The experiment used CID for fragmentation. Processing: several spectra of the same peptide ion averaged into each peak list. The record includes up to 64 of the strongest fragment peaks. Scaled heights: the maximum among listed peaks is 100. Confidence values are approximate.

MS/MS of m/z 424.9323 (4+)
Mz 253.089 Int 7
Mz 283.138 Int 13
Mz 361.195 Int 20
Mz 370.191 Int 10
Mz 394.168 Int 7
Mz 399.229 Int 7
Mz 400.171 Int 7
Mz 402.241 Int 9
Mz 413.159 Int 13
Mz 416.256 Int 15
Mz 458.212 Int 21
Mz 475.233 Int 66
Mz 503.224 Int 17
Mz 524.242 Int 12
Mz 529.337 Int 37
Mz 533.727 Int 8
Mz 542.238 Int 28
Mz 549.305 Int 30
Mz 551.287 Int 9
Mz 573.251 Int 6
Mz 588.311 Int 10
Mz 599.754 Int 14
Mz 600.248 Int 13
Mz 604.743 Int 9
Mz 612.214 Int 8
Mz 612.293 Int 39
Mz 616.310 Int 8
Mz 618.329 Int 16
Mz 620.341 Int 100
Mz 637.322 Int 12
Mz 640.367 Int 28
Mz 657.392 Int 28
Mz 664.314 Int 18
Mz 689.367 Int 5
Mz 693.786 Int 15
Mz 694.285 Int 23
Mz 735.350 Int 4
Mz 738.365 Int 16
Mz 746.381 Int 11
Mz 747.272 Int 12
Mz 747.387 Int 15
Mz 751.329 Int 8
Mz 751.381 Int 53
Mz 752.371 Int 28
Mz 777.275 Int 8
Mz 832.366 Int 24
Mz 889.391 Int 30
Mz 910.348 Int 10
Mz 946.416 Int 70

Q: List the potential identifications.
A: FYGMDHGGGYHNWR
How sure: very high
Lower-ranked matches: none

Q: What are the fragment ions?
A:
mz,ion
946.416,y8
475.233,y3
612.293,y4
889.391,y7
542.238,y9^2+
832.366,y6
694.285,y12^2+ iso1
458.212,y3-NH3
361.195,y2
693.786,y12^2+
599.754,y10^2+
600.248,y10^2+ iso1
283.138,a2
533.727,y9-NH3^2+
400.171,y10^3+

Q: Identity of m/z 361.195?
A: m/z 361.195: y2, the last 2 residues (WR), charge 1+.

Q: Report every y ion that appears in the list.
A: y2, y3, y4, y6, y7, y8, y9, y10 and y12.